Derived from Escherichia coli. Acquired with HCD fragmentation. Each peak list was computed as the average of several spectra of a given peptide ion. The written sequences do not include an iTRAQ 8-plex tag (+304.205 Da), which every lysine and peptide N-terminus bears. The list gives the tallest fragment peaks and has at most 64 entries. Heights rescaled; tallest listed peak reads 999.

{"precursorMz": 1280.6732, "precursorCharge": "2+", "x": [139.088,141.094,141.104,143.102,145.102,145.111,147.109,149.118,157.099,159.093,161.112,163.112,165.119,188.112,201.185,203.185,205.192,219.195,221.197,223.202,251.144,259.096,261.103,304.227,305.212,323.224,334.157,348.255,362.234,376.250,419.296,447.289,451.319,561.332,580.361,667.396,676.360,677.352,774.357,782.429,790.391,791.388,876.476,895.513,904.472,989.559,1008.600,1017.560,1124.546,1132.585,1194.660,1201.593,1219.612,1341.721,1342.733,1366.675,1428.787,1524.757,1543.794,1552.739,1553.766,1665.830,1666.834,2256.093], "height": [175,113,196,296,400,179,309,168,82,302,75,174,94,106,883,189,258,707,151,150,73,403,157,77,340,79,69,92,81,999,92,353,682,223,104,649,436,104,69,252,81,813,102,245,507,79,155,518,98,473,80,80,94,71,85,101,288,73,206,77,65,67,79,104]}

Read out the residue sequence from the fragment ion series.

A precursor at m/z 1280.6732 with charge 2+ means a neutral mass of 2559.332 Da.

y-ion series, C-terminus onward, starting at 19.018 (water plus a proton):
y1 451.319: +432.301 = K(+304.21)
y2 580.361: +129.042 = E
y3 667.396: +87.035 = S
y4 782.429: +115.033 = D
y5 895.513: +113.084 = L/I
y6 1008.600: +113.087 = L/I
y7 1194.660: +186.060 = W
y8 1341.721: +147.061 = F
y10 1543.794: +202.073 = a gap consistent with A + M, or C + V, or D + S
From the last y ion up to MH+: 1016.55 = a stretch that the mass alone does not identify

The b series is read from the N-terminus and starts from a proton (1.007):
b1 376.250: +375.243 = A with the terminal +304.21
b2 447.289: +71.039 = A
b3 561.332: +114.043 = N
b4 676.360: +115.028 = D
b5 791.388: +115.028 = D
b6 904.472: +113.084 = L/I
b7 1017.560: +113.088 = L/I
b8 1132.585: +115.025 = a mass that would fit D
b9 1219.612: +87.027 = S
b10 1366.675: +147.063 = F
b11 1552.739: +186.064 = W
b12 1665.830: +113.091 = L/I

Reading, N- to C-terminus: AANDDLL[gap 115.025]SFWLLDSEK (unresolved stretches are given as masses). I and L are not distinguished.

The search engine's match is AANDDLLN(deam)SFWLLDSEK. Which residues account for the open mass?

The gap of 115.025 is N(deam), calculated 115.027.
The peptide's calculated mass is 2559.332 Da.

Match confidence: almost certain
Labelled peaks: 159.093 (imm. W), 305.212 (whole tag), 334.157 (int. FW), 348.255 (a1), 376.250 (b1), 419.296 (a2), 447.289 (b2), 451.319 (y1), 561.332 (b3), 580.361 (y2), 667.396 (y3), 676.360 (b4), 677.352 (b4 13C), 774.357 (b5-NH3), 782.429 (y4), 791.388 (b5), 876.476 (y12-H2O^2), 895.513 (y5), 904.472 (b6), 989.559 (a7), 1008.600 (y6), 1017.560 (b7), 1132.585 (b8), 1194.660 (y7), 1201.593 (b9-H2O), 1219.612 (b9), 1341.721 (y8), 1342.733 (y8 13C), 1366.675 (b10), 1428.787 (y9), 1524.757 (a11), 1543.794 (y10), 1552.739 (b11), 1553.766 (b11 13C), 1665.830 (b12), 1666.834 (b12 13C)